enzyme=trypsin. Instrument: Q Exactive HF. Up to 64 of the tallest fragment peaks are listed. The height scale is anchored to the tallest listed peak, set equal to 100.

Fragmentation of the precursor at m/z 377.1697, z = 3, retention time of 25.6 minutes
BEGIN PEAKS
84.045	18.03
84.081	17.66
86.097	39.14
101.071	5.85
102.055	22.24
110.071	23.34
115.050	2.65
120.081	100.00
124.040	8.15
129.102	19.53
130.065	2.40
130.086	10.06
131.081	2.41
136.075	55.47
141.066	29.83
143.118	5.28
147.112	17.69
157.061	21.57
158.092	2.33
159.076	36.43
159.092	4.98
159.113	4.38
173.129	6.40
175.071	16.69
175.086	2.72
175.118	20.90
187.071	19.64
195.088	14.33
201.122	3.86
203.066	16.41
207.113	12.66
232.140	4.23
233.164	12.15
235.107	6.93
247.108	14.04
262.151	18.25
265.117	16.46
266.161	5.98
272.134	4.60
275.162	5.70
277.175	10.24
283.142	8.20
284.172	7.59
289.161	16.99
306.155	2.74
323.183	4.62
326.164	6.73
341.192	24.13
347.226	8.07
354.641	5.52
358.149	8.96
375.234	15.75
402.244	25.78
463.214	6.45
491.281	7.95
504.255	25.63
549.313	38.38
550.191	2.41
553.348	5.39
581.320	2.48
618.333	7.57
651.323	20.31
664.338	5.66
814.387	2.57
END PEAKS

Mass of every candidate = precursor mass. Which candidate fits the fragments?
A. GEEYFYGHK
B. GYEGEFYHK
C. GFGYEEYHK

Selected: A, GEEYFYGHK. Series b and y, matched ions: 8 for A, 2 for B and 3 for C.

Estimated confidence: secure, 99%
Explained peaks: imm E-H2O 84.045; imm K-NH3 84.081; imm E 102.055; imm H 110.071; imm F 120.081; y1-H2O 129.102; y1-NH3 130.086; imm Y 136.075; y1 147.112; a2 159.076; b2 187.071; y2-H2O 266.161; y6^3+ 272.134; y2 284.172; y3-H2O 323.183; y5^2+ 326.164; y3 341.192; internal YGH 358.149; y7-H2O^2+ 463.214; y4 504.255; y5 651.323; y6 814.387